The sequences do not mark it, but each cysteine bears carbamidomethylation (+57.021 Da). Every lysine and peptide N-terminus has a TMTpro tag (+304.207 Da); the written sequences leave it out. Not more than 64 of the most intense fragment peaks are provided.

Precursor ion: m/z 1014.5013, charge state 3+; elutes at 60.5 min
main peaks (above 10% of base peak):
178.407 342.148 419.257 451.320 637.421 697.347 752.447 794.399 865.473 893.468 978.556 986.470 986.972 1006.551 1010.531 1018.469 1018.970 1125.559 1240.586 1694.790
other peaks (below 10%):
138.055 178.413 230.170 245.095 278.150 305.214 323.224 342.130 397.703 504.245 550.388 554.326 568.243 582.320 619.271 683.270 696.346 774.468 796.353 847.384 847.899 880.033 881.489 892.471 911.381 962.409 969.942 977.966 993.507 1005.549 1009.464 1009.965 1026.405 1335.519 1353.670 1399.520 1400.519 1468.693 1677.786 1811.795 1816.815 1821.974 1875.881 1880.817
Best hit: NYDPVLPPM[+15.9949]PEDIDDEEDSVK
Probability correct: 0.99
Not ruled out: none
Modifications: oxidation on M9 | Formula: C120[13C]14H207N25[15N]4O48S | Precursor error: +3.3 ppm | Protein: MAGUK p55 subfamily member 7 (MPP7, Q5T2T1) | Measured neutral mass: 3040.482 Da | Residues whose order the peaks leave open: P8-M9, P10-E11
Explained peaks: 245.095 is PM[+15.9949] internal, 305.214 is whole tag, 342.130 is PED internal, 342.148 is PPM[+15.9949] internal, 419.257 is b1, 451.320 is y1, 550.388 is y2, 554.326 is a2, 568.243 is PPM[+15.9949]PE internal, 582.320 is b2, 637.421 is y3, 683.270 is PPM[+15.9949]PED internal, 697.347 is b3, 752.447 is y4, 794.399 is b4, 847.899 is y12^2, 865.473 is a5, 881.489 is y5, 893.468 is b5, 969.942 is y14^2, 978.556 is a6, 986.470 is y15-64^2, 986.972 is y15-64^2 M+1, 993.507 is y6-17, 1006.551 is b6, 1009.464 is y15-18^2, 1009.965 is y15-17^2, 1010.531 is y6, 1018.469 is y15^2, 1018.970 is y15^2 M+1, 1125.559 is y7, 1240.586 is y8, 1353.670 is y9, 1468.693 is y10, 1694.790 is y12

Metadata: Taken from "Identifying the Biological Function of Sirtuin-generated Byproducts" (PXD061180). Organism(s): Homo sapiens. Sample conditions: strain: HCT116; material: cell lysate; extract: soluble fraction after 48-58 °C heat gradient; multiplexed treatments: water control, O-acetyl-ADP-ribose, ADP-ribose, nicotinamide, NAD, AMP (1 mM each). The digestion used trypsin. Instrument: Orbitrap Fusion Lumos (fragmentation by HCD).